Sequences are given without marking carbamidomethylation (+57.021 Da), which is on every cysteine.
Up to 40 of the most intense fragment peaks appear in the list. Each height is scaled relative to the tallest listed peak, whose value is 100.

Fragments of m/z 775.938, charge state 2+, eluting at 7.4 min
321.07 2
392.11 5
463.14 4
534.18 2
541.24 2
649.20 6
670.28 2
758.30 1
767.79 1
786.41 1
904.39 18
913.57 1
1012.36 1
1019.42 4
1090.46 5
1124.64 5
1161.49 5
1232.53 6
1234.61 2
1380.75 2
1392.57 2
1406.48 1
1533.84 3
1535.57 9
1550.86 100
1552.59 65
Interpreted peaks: 1550.86 (p); 1124.64 (y10); 1380.75 (y12); 786.41 (y7)
Best match: AVQQPIKAEEKPGR 60%
Neutral mass: 1549.861 Da
Likely also present: CCAAADPHECYAK/2 at m/z 776.80, with 392.11 (b3); 534.18 (b5); 541.24 (y4); 649.20 (b6); 904.39 (y7); 1012.36 (b9); 1090.46 (y9); 1392.57 (y12)

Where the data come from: The proteins were cleaved with trypsin. Run on timsTOF Pro.